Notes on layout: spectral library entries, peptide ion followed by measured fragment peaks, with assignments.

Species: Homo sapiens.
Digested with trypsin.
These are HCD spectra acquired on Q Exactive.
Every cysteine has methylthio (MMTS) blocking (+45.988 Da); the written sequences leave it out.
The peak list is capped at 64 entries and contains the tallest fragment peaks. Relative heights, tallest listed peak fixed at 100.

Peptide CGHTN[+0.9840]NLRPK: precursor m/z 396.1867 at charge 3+
-----
84.081  52.6% [imm(K-NH3)],
86.097  51.9% [imm(L/I)],
87.056  8.5% [imm(N)],
110.072  92.1% [imm(H)],
112.087  6.3% [imm(R-NH3)],
115.087  8.1%,
122.009  19.3% [a1],
129.052  5.2%,
129.102  35.9% [y1-H2O],
130.086  18.4% [y1-NH3],
136.087  12.1%,
147.113  27.5% [y1],
159.022  5.8%,
164.081  4.6%,
166.061  23.0%,
167.093  7.2%,
178.061  6.3%,
181.108  36.3%,
192.077  43.2%,
195.088  21.2%,
209.103  100.0%,
226.155  10.1% [y2-H2O],
227.102  7.3%,
239.113  7.8%,
244.165  21.5% [y2],
249.098  6.9%,
253.166  8.1%,
257.179  17.8% [y4 2+],
260.197  12.8%,
270.192  5.8%,
314.200  9.1% [y5 2+],
321.510  8.8%,
324.155  18.8%,
327.514  14.0% [y8 3+],
340.186  6.0%,
344.085  13.7% [b3],
346.521  8.7% [y9 3+],
380.184  5.3%,
382.256  5.3% [y3-H2O],
383.238  6.4% [y3-NH3],
385.258  6.3%,
390.512  8.0% [prec-NH3 3+],
400.266  22.4% [y3],
409.246  5.7%,
417.715  6.4%,
422.236  11.3% [y7 2+],
437.239  9.4%,
440.226  5.0%,
455.250  13.9%,
465.170  4.8%,
473.745  6.0%,
481.763  5.0% [y8-H2O 2+],
486.292  15.9%,
513.352  21.7% [y4],
529.264  8.6%,
537.278  6.5%,
537.774  11.4%,
546.286  7.9%,
565.336  9.4%,
583.345  98.6%,
627.392  16.1% [y5],
628.384  11.0%,
742.422  10.0% [y6],
843.467  9.1% [y7]
-----
Reliability: very likely

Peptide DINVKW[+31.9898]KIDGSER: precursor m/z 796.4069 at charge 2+
-----
116.896  2.3%,
129.102  22.5%,
175.119  15.6% [y1],
186.124  7.6% [int NV-CO],
187.071  3.0%,
201.123  40.1% [a2],
214.117  3.6% [int NV],
228.170  4.1% [int VK],
229.118  30.0% [b2],
325.148  3.8% [b3-H2O],
343.161  83.6% [b3],
347.170  20.5% [int KW[+31.9898]],
414.236  6.0% [a4],
442.229  16.9% [b4],
448.215  68.9% [y4],
560.286  5.4% [int NVKW[+31.9898]],
563.243  15.2% [y5],
575.796  6.5% [y9 2+],
673.353  6.1% [y11-H2O 2+],
676.333  25.6%,
739.393  7.7%,
787.404  12.2% [prec-H2O 2+],
787.904  18.4% [prec-H2O 2+ isotope],
788.393  41.2% [b6],
804.421  100.0% [y7],
1004.472  15.3% [y8-H2O],
1022.498  43.5% [y8],
1144.604  5.8% [b9],
1150.585  36.5% [y9]
-----
Reliability: very likely